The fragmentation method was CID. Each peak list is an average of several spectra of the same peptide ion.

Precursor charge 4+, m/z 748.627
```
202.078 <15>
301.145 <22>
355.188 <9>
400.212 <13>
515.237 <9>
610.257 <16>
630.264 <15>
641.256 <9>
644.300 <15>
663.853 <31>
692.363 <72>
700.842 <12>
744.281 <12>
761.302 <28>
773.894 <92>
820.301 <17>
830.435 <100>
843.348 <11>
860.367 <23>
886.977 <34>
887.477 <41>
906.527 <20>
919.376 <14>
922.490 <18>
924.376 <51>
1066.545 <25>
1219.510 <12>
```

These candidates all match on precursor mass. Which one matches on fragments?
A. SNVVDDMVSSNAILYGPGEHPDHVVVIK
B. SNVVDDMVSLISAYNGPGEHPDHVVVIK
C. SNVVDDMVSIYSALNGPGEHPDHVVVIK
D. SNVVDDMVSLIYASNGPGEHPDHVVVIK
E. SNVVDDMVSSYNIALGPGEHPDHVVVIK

A: SNVVDDMVSSNAILYGPGEHPDHVVVIK.

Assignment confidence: 0.99
Annotation: 830.435 (y15^2+), 773.894 (y14^2+), 692.363 (y13^2+), 887.477 (y16^2+ isotope), 886.977 (y16^2+), 663.853 (y12^2+), 761.302 (b7), 1066.545 (y20^2+), 860.367 (b8), 301.145 (b3), 906.527 (y8), 922.490 (y17^2+), 202.078 (b2), 630.264 (b6), 400.212 (b4), 744.281 (b7-NH3), 1219.510 (b12), 843.348 (b8-NH3), 515.237 (b5)